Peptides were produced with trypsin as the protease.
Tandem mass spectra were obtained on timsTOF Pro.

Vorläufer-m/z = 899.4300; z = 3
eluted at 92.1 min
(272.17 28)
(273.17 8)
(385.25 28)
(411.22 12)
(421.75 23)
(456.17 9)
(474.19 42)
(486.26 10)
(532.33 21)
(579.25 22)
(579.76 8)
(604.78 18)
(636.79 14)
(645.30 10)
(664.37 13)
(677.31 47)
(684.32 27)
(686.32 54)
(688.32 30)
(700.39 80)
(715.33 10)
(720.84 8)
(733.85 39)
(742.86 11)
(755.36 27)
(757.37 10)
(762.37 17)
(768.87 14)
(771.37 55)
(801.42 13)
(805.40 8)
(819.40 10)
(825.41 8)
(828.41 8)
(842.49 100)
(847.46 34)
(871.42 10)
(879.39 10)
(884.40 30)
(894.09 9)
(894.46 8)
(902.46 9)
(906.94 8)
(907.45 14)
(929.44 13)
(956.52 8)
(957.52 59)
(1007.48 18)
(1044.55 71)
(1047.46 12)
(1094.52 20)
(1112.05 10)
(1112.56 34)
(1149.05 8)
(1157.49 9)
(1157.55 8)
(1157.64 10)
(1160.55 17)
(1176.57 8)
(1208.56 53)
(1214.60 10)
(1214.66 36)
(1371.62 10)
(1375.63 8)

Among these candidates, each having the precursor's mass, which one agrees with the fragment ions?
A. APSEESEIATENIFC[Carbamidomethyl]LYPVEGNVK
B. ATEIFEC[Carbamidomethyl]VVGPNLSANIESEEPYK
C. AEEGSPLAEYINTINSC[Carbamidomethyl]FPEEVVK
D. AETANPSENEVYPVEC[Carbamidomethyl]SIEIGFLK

Option C: AEEGSPLAEYINTINSC[Carbamidomethyl]FPEEVVK. Matches (b and y ions) = 1 for A, 0 for B, 17 for C and 0 for D.

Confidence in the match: high, 99%
Fragment matches: 411.22 = int PLAE | 456.17 = b5-H2O+ | 474.19 = b5+ | 604.78 = y10++ | 684.32 = b7+ | 700.39 = y6+ | 755.36 = b8+ | 768.87 = y13++ | 825.41 = y14++ | 847.46 = y7+ | 884.40 = b9+ | 906.94 = y15++ | 1007.48 = y8+ | 1047.46 = b10+ | 1094.52 = y9+ | 1112.05 = y19++ | 1160.55 = b11+ | 1208.56 = y10+ | 1375.63 = b13+